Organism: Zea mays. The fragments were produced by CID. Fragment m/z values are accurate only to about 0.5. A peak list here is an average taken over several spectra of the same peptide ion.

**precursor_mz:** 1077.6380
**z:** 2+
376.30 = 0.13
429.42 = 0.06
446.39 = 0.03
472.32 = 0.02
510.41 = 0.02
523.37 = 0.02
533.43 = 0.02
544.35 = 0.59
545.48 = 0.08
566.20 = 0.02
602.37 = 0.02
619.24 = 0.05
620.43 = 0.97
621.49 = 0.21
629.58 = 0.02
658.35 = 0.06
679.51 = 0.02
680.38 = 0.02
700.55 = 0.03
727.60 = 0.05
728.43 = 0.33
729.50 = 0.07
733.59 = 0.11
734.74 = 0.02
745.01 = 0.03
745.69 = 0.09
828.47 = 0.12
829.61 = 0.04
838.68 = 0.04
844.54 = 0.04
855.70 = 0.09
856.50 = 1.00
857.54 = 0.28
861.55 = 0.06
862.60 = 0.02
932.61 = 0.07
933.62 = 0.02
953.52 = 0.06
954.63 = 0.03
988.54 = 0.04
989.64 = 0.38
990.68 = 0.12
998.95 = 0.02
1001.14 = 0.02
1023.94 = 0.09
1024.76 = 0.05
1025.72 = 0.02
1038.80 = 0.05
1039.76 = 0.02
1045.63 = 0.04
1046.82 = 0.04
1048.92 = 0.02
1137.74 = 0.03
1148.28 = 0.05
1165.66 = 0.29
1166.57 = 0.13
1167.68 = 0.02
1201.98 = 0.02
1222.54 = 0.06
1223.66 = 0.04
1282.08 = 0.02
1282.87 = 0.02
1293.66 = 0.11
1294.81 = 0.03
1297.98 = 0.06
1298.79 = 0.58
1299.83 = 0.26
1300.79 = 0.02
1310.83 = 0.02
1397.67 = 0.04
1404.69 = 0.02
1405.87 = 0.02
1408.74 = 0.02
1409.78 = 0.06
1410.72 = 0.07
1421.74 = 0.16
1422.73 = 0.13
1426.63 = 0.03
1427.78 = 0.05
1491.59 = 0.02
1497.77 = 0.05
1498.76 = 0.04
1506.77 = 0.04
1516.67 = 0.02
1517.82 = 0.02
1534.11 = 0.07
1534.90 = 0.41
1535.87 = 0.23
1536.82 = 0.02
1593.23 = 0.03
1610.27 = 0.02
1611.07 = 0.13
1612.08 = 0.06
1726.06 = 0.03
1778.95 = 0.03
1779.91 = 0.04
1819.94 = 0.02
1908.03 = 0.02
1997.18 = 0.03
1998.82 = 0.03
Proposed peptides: {"(tmt)-AQDLAQPLVGAQIPFK(tmt)": 0.99}
PTMs: a TMT 6/10/11-plex tag on the N-terminus and a TMT 6/10/11-plex tag on K16; Elemental formula: C94[13C]8H166N22[15N]2O26; Share of listed intensity explained: 80%; Cleavages seen: 13 of 15; Residues whose order the peaks leave open: A1-Q2, L8-V9
Peak labels: 376.30 y1; 429.42 b2; 523.37 y2; 544.35 b3; 545.48 b3 M+1; 602.37 y3-H2O; 620.43 y3; 621.49 y3 M+1; 700.55 a5; 728.43 b5; 729.50 b5 M+1; 733.59 y4; 734.74 y4 M+1; 828.47 a6; 844.54 y5-NH3; 856.50 b6; 857.54 b6 M+1; 861.55 y5; 862.60 y5 M+1; 932.61 y6; 933.62 y6 M+1; 953.52 b7; 954.63 b7 M+1; 989.64 y7; 990.68 y7 M+1; 1137.74 a9; 1165.66 b9; 1166.57 b9 M+1; 1293.66 b11; 1294.81 b11 M+1; 1298.79 y10; 1299.83 y10 M+1; 1409.78 y11-NH3; 1421.74 b12; 1422.73 b12 M+1; 1497.77 y12; 1498.76 y12 M+1; 1534.90 b13; 1535.87 b13 M+1; 1611.07 y13; 1612.08 y13 M+1; 1726.06 y14; 1778.95 b15; 1779.91 b15 M+1